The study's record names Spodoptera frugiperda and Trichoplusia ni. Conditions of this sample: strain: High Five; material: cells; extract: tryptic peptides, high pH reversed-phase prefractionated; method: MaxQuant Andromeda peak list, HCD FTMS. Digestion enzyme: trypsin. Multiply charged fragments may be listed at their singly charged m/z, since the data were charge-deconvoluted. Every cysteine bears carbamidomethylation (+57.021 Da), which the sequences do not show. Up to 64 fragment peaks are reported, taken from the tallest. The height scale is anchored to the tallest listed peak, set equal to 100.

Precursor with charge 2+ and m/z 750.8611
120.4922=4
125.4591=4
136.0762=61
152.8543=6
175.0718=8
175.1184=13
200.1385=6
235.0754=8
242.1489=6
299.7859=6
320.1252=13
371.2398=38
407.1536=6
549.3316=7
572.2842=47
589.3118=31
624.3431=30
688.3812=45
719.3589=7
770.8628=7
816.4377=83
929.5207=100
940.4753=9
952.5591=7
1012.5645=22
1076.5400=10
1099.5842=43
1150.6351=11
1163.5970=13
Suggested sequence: SSYSM(+15.99)LQVW(+31.99)PVR [probable, 90%]
Mods: oxidation on M5 and dioxidation on W9
Mass error: -0.1 ppm
Cleavages seen: 9 of 11
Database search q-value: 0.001
Protein match: H(+)-transporting two-sector ATPase (LOC113496116, A0A7E5VRS4)
Position in protein: 201-212
Species: Trichoplusia ni
Observed mass: 1499.708 Da
Fragment matches:
120.4922=4 (?)
125.4591=4 (?)
136.0762=61 (imm(Y))
152.8543=6 (?)
175.0718=8 (b2)
175.1184=13 (y1)
200.1385=6 (?)
235.0754=8 (int. SM(+15.99))
242.1489=6 (int. LQ)
299.7859=6 (?)
320.1252=13 (b3-H2O)
371.2398=38 (y3)
407.1536=6 (b4-H2O)
549.3316=7 (?)
572.2842=47 (y4-NH3)
589.3118=31 (y4)
624.3431=30 (?)
688.3812=45 (y5)
719.3589=7 (?)
770.8628=7 (?)
816.4377=83 (y6)
929.5207=100 (y7)
940.4753=9 (?)
952.5591=7 (?)
1012.5645=22 (y8-CH4SO)
1076.5400=10 (y8)
1099.5842=43 (y9-CH4SO)
1150.6351=11 (?)
1163.5970=13 (y9)